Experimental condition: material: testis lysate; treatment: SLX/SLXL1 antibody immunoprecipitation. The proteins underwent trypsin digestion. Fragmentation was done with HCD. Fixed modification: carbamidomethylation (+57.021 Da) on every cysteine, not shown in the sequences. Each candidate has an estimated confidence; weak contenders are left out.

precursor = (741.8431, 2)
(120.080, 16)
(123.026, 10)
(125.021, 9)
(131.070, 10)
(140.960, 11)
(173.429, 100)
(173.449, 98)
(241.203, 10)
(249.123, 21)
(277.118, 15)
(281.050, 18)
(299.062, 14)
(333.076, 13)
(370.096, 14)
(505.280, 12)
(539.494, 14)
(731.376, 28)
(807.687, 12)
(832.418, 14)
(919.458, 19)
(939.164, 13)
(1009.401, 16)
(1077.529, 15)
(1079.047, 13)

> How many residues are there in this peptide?
The peptide is 13 residues long.

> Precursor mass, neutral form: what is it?
1481.672 Da, obtained as 2 × (m/z − 1.00728).

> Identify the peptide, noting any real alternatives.
FEESASTPETWAK 0.99

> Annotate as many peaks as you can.
  731.376 y6+
  249.123 a2+
  919.458 y8+
  120.080 Imm-F
  1077.529 y10+
  277.118 b2+
  832.418 y7+
  505.280 y4+